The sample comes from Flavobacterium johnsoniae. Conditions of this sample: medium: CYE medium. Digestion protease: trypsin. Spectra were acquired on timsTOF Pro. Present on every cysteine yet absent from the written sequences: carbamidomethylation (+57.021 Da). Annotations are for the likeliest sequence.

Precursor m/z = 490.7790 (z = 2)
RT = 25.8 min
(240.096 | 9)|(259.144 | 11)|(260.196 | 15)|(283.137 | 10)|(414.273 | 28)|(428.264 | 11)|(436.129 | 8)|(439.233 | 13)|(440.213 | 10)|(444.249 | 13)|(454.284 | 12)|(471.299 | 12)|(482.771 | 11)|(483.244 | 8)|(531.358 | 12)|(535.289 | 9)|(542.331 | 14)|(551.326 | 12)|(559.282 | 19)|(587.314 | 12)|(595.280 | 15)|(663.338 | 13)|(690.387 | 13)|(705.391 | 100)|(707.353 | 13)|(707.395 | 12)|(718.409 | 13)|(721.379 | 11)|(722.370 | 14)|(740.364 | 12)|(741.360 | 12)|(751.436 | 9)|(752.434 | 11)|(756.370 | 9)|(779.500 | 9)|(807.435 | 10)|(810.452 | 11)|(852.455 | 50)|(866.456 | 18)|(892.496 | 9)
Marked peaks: 705.39 y7, 852.46 y8, 414.27 y4, 260.20 y2, 542.33 y6, 439.23 b3, 471.30 y5, 259.14 b2-NH3, 721.38 b7, 283.14 internal AGPG
Ranked matches:
1. KFYAGPGLK	99%
Monoisotopic mass: 979.5491 Da
Error: -5.8 ppm
Matched intensity: 43%
Protein match: Endonuclease/exonuclease/phosphatase (Fjoh_0074, A5FNW0)
Protein positions: 539-547
Species: Flavobacterium johnsoniae
Stretches of unproven order: P6-G7, L8-K9